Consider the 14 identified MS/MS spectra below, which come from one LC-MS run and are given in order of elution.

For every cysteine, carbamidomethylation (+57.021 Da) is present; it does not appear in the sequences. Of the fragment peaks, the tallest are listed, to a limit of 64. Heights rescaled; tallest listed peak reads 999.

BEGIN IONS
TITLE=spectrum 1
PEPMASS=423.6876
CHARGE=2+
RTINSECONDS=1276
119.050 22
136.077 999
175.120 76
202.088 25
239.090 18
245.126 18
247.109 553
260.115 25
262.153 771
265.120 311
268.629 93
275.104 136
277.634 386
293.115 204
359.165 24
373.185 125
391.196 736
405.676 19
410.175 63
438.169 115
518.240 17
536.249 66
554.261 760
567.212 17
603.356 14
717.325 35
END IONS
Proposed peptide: EYYESR
Probability: 0.99
Other possibilities: none in contention
Molecular formula: C37H51N9O14 | Cleavages seen: 5 of 5
Peaks accounted for: 175.120 = y1+; 262.153 = y2+; 391.196 = y3+; 554.261 = y4+; 277.634 = y4++; 717.325 = y5+; 359.165 = y5++; 293.115 = b2+; 245.126 = y2-NH3+; 373.185 = y3-H2O+; 536.249 = y4-H2O+; 268.629 = y4-H2O++; 275.104 = b2-H2O+; 438.169 = b3-H2O+; 567.212 = b4-H2O+; 265.120 = a2+; 136.077 = immonium Y

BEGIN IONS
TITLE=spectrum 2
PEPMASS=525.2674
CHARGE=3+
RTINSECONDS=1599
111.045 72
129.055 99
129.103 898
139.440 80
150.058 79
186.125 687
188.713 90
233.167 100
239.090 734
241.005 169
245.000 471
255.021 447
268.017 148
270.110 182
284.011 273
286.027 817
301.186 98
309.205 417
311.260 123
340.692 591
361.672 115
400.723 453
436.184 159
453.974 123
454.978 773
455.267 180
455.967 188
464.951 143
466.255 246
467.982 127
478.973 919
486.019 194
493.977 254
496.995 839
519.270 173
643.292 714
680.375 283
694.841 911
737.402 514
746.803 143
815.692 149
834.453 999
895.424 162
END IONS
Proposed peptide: GKPGDMGPPGPQGPPGK
Probability: 0.90
Other possibilities: none in contention
Molecular formula: C68H108N20O21S | Cleavages seen: 7 of 16
Peaks accounted for: 301.186 = y3+; 455.267 = y5+; 680.375 = y7+; 340.692 = y7++; 737.402 = y8+; 834.453 = y9+; 466.255 = y10++; 694.841 = y15++; 186.125 = b2+; 643.292 = b7+; 129.103 = y1-H2O+; 361.672 = b8-H2O++; 519.270 = prec-H2O+++; 270.110 = int(PGD)

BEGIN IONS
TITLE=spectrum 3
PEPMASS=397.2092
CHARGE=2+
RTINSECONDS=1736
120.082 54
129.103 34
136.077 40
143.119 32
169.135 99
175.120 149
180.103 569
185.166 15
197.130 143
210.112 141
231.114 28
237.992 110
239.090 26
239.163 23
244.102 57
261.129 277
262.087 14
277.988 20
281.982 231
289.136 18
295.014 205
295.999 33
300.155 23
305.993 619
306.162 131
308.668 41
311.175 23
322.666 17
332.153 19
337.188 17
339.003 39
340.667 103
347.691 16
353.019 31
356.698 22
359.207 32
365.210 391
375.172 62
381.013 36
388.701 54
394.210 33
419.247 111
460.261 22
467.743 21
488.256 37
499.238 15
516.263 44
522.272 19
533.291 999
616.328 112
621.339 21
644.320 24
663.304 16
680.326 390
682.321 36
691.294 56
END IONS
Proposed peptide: LM[+15.9949]NLMR
Probability: 0.99
Other possibilities: none in contention
Molecular formula: C32H60N10O9S2 | Cleavages seen: 5 of 5
Peaks accounted for: 175.120 = y1+; 306.162 = y2+; 419.247 = y3+; 533.291 = y4+; 680.326 = y5+; 340.667 = y5++; 261.129 = b2+; 375.172 = b3+; 488.256 = b4+; 289.136 = y2-NH3+; 516.263 = y4-NH3+; 616.328 = y5-CH4SO+; 663.304 = y5-NH3+; 308.668 = y5-CH4SO++; 332.153 = y5-NH3++; 197.130 = b2-CH4SO+; 311.175 = b3-CH4SO+; 460.261 = a4+; 365.210 = prec-CH4SO++; 262.087 = int(M[+15.9949]N)

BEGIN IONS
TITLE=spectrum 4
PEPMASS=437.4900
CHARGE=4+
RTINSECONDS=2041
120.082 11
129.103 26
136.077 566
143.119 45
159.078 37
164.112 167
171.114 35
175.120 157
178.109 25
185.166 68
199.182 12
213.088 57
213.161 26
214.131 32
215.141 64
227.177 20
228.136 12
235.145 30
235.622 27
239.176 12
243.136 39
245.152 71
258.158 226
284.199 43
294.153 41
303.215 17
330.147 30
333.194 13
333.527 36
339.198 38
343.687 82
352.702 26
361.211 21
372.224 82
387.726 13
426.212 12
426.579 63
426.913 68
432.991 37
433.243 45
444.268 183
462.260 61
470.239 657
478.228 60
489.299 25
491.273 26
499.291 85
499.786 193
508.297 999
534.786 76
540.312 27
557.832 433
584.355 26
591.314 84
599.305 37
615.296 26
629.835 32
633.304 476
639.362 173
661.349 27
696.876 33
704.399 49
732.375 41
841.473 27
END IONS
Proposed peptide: RTPDYVQIREWKR
Probability: 0.90
Other possibilities: none in contention
Molecular formula: C78H123N25O21 | Cleavages seen: 10 of 12
Peaks accounted for: 175.120 = y1+; 303.215 = y2+; 489.299 = y3+; 245.152 = y3++; 387.726 = y5++; 444.268 = y6++; 508.297 = y7++; 339.198 = y7+++; 557.832 = y8++; 372.224 = y8+++; 639.362 = y9++; 426.579 = y9+++; 696.876 = y10++; 258.158 = b2+; 178.109 = b3++; 470.239 = b4+; 235.622 = b4++; 633.304 = b5+; 732.375 = b6+; 629.835 = b10++; 499.291 = y7-H2O++; 499.786 = y7-NH3++; 615.296 = b5-H2O+; 432.991 = prec-H2O++++; 213.088 = int(PD); 228.136 = int(VQ); 136.077 = immonium Y; 426.913 = y9+++ isotope; 433.243 = prec-H2O++++ isotope

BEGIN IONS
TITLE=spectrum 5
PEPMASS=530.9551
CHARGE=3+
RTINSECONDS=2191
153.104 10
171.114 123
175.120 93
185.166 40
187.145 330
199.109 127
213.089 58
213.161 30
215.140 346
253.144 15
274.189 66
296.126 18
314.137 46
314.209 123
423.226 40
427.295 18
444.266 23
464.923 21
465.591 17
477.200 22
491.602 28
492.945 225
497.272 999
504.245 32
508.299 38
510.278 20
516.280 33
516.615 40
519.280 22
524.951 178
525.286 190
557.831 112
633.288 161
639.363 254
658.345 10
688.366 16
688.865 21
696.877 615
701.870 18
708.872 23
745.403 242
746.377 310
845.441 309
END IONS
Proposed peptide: TPDYVQIREWKR
Probability: 0.99
Other possibilities: none in contention
Molecular formula: C72H111N21O20 | Cleavages seen: 7 of 11
Peaks accounted for: 175.120 = y1+; 444.266 = y6++; 508.299 = y7++; 557.831 = y8++; 639.363 = y9++; 696.877 = y10++; 464.923 = y10+++; 745.403 = y11++; 497.272 = y11+++; 199.109 = b2+; 314.137 = b3+; 477.200 = b4+; 708.872 = b11++; 688.366 = y10-NH3++; 296.126 = b3-H2O+; 171.114 = a2+; 524.951 = prec-H2O+++; 525.286 = prec-H2O+++ isotope; 688.865 = y10-NH3++ isotope
Apparently also in the isolation window: TLVIEDDVR (2+, m/z 530.29): 215.140 = b2+; 274.189 = y2+; 314.209 = b3+; 427.295 = b4+; 504.245 = y4+; 633.288 = y5+; 746.377 = y6+; 845.441 = y7+

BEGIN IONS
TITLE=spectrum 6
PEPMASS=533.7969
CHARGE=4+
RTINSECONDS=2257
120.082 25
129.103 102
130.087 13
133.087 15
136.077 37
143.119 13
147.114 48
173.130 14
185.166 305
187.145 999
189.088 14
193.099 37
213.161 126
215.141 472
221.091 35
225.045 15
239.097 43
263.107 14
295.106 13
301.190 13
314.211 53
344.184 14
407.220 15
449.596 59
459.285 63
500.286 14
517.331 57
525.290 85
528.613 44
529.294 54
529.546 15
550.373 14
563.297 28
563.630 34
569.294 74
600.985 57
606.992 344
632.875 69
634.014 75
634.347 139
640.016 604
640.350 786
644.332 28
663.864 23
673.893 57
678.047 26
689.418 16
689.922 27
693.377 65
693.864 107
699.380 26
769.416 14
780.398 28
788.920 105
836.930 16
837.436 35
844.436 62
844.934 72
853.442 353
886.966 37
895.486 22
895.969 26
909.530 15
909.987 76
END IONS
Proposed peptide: TLVIEDDVRFEHQFKKK
Probability: 0.90
Other possibilities: none in contention
Molecular formula: C97H154N26O28 | Cleavages seen: 7 of 16
Peaks accounted for: 147.114 = y1+; 550.373 = y4+; 673.893 = y10++; 449.596 = y10+++; 788.920 = y12++; 853.442 = y13++; 569.294 = y13+++; 909.987 = y14++; 606.992 = y14+++; 640.016 = y15+++; 215.141 = b2+; 314.211 = b3+; 129.103 = y1-H2O+; 130.087 = y1-NH3+; 844.436 = y13-H2O++; 844.934 = y13-NH3++; 187.145 = a2+; 529.294 = prec-H2O++++; 185.166 = int(LV-CO); 213.161 = int(LV); 120.082 = immonium F; 529.546 = prec-H2O++++ isotope; 640.350 = y15+++ isotope

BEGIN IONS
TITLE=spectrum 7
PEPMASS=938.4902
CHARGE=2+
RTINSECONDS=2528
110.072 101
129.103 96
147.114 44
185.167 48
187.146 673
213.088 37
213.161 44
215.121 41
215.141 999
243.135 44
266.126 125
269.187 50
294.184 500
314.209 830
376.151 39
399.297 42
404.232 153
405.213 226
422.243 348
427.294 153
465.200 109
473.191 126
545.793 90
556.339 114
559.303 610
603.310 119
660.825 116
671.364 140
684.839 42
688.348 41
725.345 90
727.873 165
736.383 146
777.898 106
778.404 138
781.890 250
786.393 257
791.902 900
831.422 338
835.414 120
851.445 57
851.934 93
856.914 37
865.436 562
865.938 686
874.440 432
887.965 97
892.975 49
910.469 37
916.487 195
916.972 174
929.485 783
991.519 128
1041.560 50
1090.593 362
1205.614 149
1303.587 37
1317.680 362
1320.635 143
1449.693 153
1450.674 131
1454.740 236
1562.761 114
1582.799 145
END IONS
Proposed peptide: TLVIEDDVRFEHQFK
Probability: 0.99
Other possibilities: none in contention
Molecular formula: C85H130N22O26 | Cleavages seen: 14 of 14
Peaks accounted for: 147.114 = y1+; 294.184 = y2+; 422.243 = y3+; 559.303 = y4+; 688.348 = y5+; 835.414 = y6+; 991.519 = y7+; 1090.593 = y8+; 545.793 = y8++; 1205.614 = y9+; 603.310 = y9++; 1320.635 = y10+; 660.825 = y10++; 1449.693 = y11+; 725.345 = y11++; 1562.761 = y12+; 781.890 = y12++; 831.422 = y13++; 887.965 = y14++; 215.141 = b2+; 314.209 = b3+; 427.294 = b4+; 556.339 = b5+; 671.364 = b6+; 786.393 = b7+; 1041.560 = b9+; 1317.680 = b11+; 1454.740 = b12+; 727.873 = b12++; 1582.799 = b13+; 791.902 = b13++; 865.436 = b14++; 129.103 = y1-H2O+; 404.232 = y3-H2O+; 405.213 = y3-NH3+; 856.914 = b14-NH3++; 187.146 = a2+; 399.297 = a4+; 929.485 = prec-H2O++; 185.167 = int(LV-CO); 213.161 = int(LV); 243.135 = int(IE); 266.126 = int(HQ); 473.191 = int(IEDD); 110.072 = immonium H; 865.938 = b14++ isotope

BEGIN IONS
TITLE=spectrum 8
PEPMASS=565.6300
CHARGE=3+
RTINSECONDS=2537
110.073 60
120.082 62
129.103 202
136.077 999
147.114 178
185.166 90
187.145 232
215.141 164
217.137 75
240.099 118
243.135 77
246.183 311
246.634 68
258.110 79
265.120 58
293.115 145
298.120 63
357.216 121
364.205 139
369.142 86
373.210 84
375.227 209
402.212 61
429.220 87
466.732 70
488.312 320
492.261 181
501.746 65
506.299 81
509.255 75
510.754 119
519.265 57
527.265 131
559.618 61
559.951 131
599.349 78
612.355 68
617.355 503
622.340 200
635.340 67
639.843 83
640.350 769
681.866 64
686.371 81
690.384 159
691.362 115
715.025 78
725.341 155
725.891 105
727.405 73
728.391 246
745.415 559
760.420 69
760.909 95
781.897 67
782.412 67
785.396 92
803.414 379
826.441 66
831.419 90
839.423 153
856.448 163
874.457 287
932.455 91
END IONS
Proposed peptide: [+43.0058]-MLRTLYEQEIEVK
Probability: 0.90
Other possibilities: none in contention
Molecular formula: C74H123N19O24S | Cleavages seen: 8 of 12
Peaks accounted for: 147.114 = y1+; 246.183 = y2+; 375.227 = y3+; 488.312 = y4+; 617.355 = y5+; 745.415 = y6+; 373.210 = y6++; 874.457 = y7+; 519.265 = y8++; 129.103 = y1-H2O+; 357.216 = y3-H2O+; 599.349 = y5-H2O+; 727.405 = y6-H2O+; 728.391 = y6-NH3+; 364.205 = y6-H2O++; 856.448 = y7-H2O+; 429.220 = y7-NH3++; 510.754 = y8-NH3++; 187.145 = int(TL-CO); 215.141 = int(TL); 240.099 = int(EQ-H2O); 243.135 = int(EI); 258.110 = int(EQ); 265.120 = int(YE-CO); 293.115 = int(YE); 136.077 = immonium Y

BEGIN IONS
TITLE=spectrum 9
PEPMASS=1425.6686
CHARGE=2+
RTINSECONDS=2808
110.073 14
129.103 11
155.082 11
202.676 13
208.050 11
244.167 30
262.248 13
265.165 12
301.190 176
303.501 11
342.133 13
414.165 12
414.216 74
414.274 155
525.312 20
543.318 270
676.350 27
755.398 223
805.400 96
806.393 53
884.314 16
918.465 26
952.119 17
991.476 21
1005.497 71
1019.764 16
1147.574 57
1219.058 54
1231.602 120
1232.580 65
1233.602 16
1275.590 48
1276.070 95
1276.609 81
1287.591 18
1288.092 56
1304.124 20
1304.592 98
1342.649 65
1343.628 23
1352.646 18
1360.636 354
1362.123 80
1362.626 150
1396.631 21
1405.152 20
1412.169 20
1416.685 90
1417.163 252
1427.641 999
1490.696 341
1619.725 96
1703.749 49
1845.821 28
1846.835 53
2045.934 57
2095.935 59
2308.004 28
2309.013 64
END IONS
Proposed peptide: LYHYVEWRPMDEPESYPDEIGPK
Probability: 0.99
Other possibilities: none in contention
Molecular formula: C131H184N30O40S | Cleavages seen: 15 of 22
Peaks accounted for: 244.167 = y2+; 301.190 = y3+; 414.274 = y4+; 543.318 = y5+; 755.398 = y7+; 918.465 = y8+; 1005.497 = y9+; 1231.602 = y11+; 1360.636 = y12+; 1703.749 = y15+; 2045.934 = y17+; 1219.058 = y20++; 1287.591 = y21++; 414.216 = b3+; 676.350 = b5+; 805.400 = b6+; 991.476 = b7+; 1147.574 = b8+; 1490.696 = b11+; 1619.725 = b12+; 1845.821 = b14+; 2095.935 = b16+; 2308.004 = b18+; 1275.590 = b20++; 129.103 = y1-H2O+; 525.312 = y5-H2O+; 1417.163 = prec-NH3++; 155.082 = int(GP); 342.133 = int(DEP); 110.073 = immonium H; 1846.835 = b14+ isotope; 2309.013 = b18+ isotope

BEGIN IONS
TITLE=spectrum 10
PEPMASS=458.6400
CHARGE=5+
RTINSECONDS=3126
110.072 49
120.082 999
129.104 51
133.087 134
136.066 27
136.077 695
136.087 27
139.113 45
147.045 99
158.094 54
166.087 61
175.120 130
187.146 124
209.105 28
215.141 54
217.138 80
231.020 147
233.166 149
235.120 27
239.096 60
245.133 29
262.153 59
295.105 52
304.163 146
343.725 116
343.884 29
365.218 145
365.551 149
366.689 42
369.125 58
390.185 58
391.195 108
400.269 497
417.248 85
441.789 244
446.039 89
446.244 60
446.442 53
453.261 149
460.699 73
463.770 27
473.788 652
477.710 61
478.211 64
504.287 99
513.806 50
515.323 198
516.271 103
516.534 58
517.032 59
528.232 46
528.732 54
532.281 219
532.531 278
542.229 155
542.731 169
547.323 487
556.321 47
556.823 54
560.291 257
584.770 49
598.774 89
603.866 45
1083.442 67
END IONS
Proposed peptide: YPDKMGFDEIFM[+15.9949]INLKRR
Probability: 0.90
Other possibilities: none in contention
Molecular formula: C103H161N27O28S2 | Cleavages seen: 7 of 17
Peaks accounted for: 175.120 = y1+; 343.725 = y5++; 400.269 = y6++; 473.788 = y7++; 547.323 = y8++; 365.218 = y8+++; 603.866 = y9++; 477.710 = b8++; 1083.442 = b9+; 542.229 = b9++; 598.774 = b10++; 158.094 = y1-NH3+; 441.789 = y7-CH4SO++; 515.323 = y8-CH4SO++; 120.082 = immonium F; 136.077 = immonium Y; 365.551 = y8+++ isotope; 478.211 = b8++ isotope; 542.731 = b9++ isotope

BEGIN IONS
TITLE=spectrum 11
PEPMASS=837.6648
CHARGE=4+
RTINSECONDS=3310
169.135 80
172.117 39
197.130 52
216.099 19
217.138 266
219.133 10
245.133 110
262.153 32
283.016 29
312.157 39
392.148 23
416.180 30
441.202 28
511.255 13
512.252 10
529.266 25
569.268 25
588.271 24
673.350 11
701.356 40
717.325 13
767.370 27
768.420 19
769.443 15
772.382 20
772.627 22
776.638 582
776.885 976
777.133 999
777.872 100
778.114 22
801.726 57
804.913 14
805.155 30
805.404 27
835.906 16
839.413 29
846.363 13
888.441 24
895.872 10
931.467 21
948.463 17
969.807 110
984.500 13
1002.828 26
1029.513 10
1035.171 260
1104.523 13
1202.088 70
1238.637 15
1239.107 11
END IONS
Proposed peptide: MLPVDEFLPVMYNKHPVAEYKEYYESR
Probability: 0.90
Other possibilities: none in contention
Molecular formula: C155H227N35O44S2 | Cleavages seen: 12 of 26
Peaks accounted for: 262.153 = y2+; 717.325 = y5+; 846.363 = y6+; 569.268 = y8++; 767.370 = y12++; 835.906 = y13++; 1202.088 = y19++; 801.726 = y19+++; 888.441 = y21+++; 931.467 = y22+++; 969.807 = y23+++; 1002.828 = y24+++; 1035.171 = y25+++; 776.638 = y25++++; 245.133 = b2+; 839.413 = b14++; 1029.513 = b25+++; 948.463 = y15-NH3++; 217.138 = a2+; 312.157 = int(PVD); 392.148 = int(DEF); 441.202 = int(PVDE); 588.271 = int(PVDEF); 701.356 = int(PVDEFL); 776.885 = y25++++ isotope; 777.133 = y25++++ 2nd isotope

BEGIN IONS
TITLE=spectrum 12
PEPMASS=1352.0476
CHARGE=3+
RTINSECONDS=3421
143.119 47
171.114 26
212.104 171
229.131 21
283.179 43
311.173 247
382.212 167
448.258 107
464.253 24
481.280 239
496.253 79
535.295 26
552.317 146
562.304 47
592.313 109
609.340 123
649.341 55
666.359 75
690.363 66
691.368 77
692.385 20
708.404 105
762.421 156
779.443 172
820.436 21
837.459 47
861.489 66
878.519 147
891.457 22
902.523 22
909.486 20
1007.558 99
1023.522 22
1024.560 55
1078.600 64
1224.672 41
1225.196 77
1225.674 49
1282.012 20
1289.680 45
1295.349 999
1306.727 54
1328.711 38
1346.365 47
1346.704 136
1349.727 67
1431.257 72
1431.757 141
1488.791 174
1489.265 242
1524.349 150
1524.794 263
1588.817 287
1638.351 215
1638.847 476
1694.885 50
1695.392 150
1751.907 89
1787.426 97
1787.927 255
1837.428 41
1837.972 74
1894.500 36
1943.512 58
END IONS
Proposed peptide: AVPNVANLVEADYSYWTLGYVISLEGAQKLVGANPFGK
Probability: 0.90
Other possibilities: none in contention
Molecular formula: C188H285N45O55 | Cleavages seen: 17 of 37
Peaks accounted for: 448.258 = y4+; 562.304 = y5+; 690.363 = y7+; 902.523 = y9+; 1024.560 = y20++; 1224.672 = y23++; 1349.727 = y25++; 1431.257 = y26++; 1588.817 = y29++; 1638.351 = y30++; 1694.885 = y31++; 1751.907 = y32++; 1787.426 = y33++; 1295.349 = y36+++; 171.114 = b2+; 382.212 = b4+; 481.280 = b5+; 552.317 = b6+; 666.359 = b7+; 779.443 = b8+; 878.519 = b9+; 1007.558 = b10+; 1078.600 = b11+; 464.253 = b5-NH3+; 535.295 = b6-NH3+; 649.341 = b7-NH3+; 762.421 = b8-NH3+; 861.489 = b9-NH3+; 143.119 = a2+; 1346.365 = prec-NH3+++; 311.173 = int(VPN); 496.253 = int(PNVAN); 609.340 = int(PNVANL); 1346.704 = prec-NH3+++ isotope; 1431.757 = y26++ isotope; 1638.847 = y30++ isotope; 1695.392 = y31++ isotope; 1787.927 = y33++ isotope

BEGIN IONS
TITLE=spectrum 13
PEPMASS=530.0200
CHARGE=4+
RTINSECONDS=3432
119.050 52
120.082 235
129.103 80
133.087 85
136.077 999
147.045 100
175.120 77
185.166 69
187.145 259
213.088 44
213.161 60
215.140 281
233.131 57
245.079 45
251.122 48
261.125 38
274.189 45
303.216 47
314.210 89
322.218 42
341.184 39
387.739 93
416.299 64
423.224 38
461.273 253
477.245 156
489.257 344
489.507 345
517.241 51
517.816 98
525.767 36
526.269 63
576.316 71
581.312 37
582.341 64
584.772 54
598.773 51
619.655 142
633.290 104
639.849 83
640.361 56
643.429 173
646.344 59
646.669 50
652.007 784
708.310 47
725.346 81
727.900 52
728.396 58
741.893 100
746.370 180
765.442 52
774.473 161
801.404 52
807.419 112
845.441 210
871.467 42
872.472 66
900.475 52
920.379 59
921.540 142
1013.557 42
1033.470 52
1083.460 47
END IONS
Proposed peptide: YPDKMGFDEIFMINLKR
Probability: 0.90
Other possibilities: none in contention
Molecular formula: C97H149N23O26S2 | Cleavages seen: 14 of 16
Peaks accounted for: 175.120 = y1+; 303.216 = y2+; 416.299 = y3+; 643.429 = y5+; 322.218 = y5++; 774.473 = y6+; 387.739 = y6++; 921.540 = y7+; 461.273 = y7++; 517.816 = y8++; 582.341 = y9++; 639.849 = y10++; 741.893 = y12++; 807.419 = y13++; 871.467 = y14++; 581.312 = y14+++; 619.655 = y15+++; 652.007 = y16+++; 489.257 = y16++++; 261.125 = b2+; 1083.460 = b9+; 598.773 = b10++; 233.131 = a2+; 525.767 = prec-NH3++++; 213.088 = int(PD); 245.079 = int(DE); 341.184 = int(PDK); 120.082 = immonium F; 136.077 = immonium Y; 489.507 = y16++++ isotope

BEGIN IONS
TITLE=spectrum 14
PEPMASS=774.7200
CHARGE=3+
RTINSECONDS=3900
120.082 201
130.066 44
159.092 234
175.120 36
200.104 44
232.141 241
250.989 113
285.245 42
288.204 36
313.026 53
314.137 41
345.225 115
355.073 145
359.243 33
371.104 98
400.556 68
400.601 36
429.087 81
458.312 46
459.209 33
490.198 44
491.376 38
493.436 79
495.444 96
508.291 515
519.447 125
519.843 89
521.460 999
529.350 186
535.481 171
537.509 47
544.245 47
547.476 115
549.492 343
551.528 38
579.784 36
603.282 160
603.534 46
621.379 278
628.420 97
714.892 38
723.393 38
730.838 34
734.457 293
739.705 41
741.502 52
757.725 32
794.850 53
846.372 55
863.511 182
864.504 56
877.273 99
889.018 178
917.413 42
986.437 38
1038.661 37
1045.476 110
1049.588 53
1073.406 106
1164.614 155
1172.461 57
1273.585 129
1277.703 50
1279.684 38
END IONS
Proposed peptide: LM[+15.9949]DNIDQAQLDWELIYIGR
Probability: 0.90
Other possibilities: none in contention
Molecular formula: C103H160N26O33S | Cleavages seen: 14 of 18
Peaks accounted for: 175.120 = y1+; 232.141 = y2+; 345.225 = y3+; 508.291 = y4+; 621.379 = y5+; 734.457 = y6+; 863.511 = y7+; 1049.588 = y8+; 1164.614 = y9+; 1277.703 = y10+; 490.198 = b4+; 603.282 = b5+; 846.372 = b7+; 917.413 = b8+; 1045.476 = b9+; 1273.585 = b11+; 544.245 = int(LDWE); 159.092 = immonium W

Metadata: Species sampled: Homo sapiens. The digesting enzyme was trypsin. Ions fragmented via HCD.